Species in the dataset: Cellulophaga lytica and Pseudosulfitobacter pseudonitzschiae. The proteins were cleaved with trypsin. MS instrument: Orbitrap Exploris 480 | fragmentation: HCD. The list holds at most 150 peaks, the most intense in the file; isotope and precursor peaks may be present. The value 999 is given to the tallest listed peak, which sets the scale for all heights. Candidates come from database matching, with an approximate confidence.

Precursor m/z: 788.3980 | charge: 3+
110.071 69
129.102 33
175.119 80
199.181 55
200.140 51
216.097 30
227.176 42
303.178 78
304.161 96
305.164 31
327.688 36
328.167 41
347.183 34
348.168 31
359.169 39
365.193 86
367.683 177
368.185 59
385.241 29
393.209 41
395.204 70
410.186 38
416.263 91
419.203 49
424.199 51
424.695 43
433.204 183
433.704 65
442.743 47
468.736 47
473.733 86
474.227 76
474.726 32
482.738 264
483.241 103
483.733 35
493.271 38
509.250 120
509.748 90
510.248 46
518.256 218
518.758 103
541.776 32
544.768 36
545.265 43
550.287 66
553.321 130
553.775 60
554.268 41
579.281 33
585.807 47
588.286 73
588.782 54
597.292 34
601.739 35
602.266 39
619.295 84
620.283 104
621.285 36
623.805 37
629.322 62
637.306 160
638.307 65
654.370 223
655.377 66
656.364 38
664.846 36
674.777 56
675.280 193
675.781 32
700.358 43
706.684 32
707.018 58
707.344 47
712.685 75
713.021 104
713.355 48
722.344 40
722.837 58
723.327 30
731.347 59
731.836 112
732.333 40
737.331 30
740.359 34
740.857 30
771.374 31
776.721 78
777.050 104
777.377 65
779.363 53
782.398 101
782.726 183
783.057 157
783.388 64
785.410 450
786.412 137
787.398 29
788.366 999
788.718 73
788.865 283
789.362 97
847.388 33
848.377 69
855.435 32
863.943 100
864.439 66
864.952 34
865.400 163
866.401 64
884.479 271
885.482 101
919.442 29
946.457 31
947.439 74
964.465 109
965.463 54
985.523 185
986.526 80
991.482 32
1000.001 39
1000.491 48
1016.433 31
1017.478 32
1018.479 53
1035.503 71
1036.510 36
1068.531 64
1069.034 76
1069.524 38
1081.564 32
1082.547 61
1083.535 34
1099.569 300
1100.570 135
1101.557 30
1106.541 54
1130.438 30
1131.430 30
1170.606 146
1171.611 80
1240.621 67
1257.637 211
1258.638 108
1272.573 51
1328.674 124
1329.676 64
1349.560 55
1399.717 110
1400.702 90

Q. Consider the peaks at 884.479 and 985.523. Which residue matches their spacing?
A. The residue mass of threonine (T) is 101.048, which matches the gap of 101.044.

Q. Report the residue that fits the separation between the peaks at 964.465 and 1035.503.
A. Gap of 71.038 observed, consistent with residue mass 71.037 for alanine (A).

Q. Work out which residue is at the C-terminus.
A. Arginine, symbol R.

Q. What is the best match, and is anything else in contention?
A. QVHGSQPMVAASANTVMTHIQR (99%)

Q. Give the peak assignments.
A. 110.071 is Imm-H, 175.119 is y1, 200.140 is a2, 216.097 is int(SQ), 303.178 is y2, 327.688 is y5++, 328.167 is int(PMV), 347.183 is b3-H2O, 348.168 is b3-NH3, 359.169 is b7-NH3++, 365.193 is b3, 367.683 is b7++, 368.185 is b7++ iso1, 393.209 is y6++, 416.263 is y3, 424.199 is b8-H2O++, 433.204 is b8++, 433.704 is b8++ iso1, 442.743 is y7++, 473.733 is b9-H2O++, 474.227 is b9-NH3++, 474.726 is b9-NH3++ iso1, 482.738 is b9++, 483.241 is int(MTHI), 493.271 is y8++, 509.250 is b5, 510.248 is b5 iso1, 518.256 is b10++, 518.758 is b10++ iso1, 541.776 is y9-NH3++, 544.768 is b11-H2O++, 545.265 is b11-NH3++, 550.287 is y9++, 553.321 is y4, 553.775 is b11++, 585.807 is y10++, 588.286 is b12-H2O++, 588.782 is b12-H2O++ iso1, 597.292 is b12++, 619.295 is b6-H2O, 620.283 is b6-NH3, 621.285 is b6-NH3 iso1, 623.805 is b13-H2O++, 629.322 is y11++, 637.306 is b6, 638.307 is b6 iso1, 654.370 is y5, 655.377 is y5 iso1, 664.846 is y12++, 700.358 is y13++, 712.685 is y20+++, 713.021 is y20+++ iso1, 713.355 is y20+++ iso2, 731.347 is b15-H2O++, 731.836 is b15-NH3++, 732.333 is b15-NH3++ iso1, 740.359 is b15++, 740.857 is b15++ iso1, 782.398 is precursor-H2O+++, 782.726 is precursor-NH3+++, 783.057 is precursor-NH3+++ iso1, 783.388 is precursor-NH3+++ iso2, 785.410 is y6, 786.412 is y6 iso1, 847.388 is b8-H2O, 848.377 is b8-NH3, 855.435 is y16-NH3++, 863.943 is y16++, 864.439 is y16++ iso1, 865.400 is b8, 866.401 is b8 iso1, 884.479 is y7, 885.482 is y7 iso1, 946.457 is b9-H2O, 947.439 is b9-NH3, 964.465 is b9, 965.463 is b9 iso1, 985.523 is y8, 986.526 is y8 iso1, 991.482 is y19-NH3++, 1000.001 is y19++, 1018.479 is b10-NH3, 1035.503 is b10, 1036.510 is b10 iso1, 1068.531 is y20++, 1069.034 is y20++ iso1, 1081.564 is y9-H2O, 1082.547 is y9-NH3, 1099.569 is y9, 1100.570 is y9 iso1, 1106.541 is b11, 1170.606 is y10, 1171.611 is y10 iso1, 1240.621 is y11-NH3, 1257.637 is y11, 1258.638 is y11 iso1, 1328.674 is y12, 1329.676 is y12 iso1, 1399.717 is y13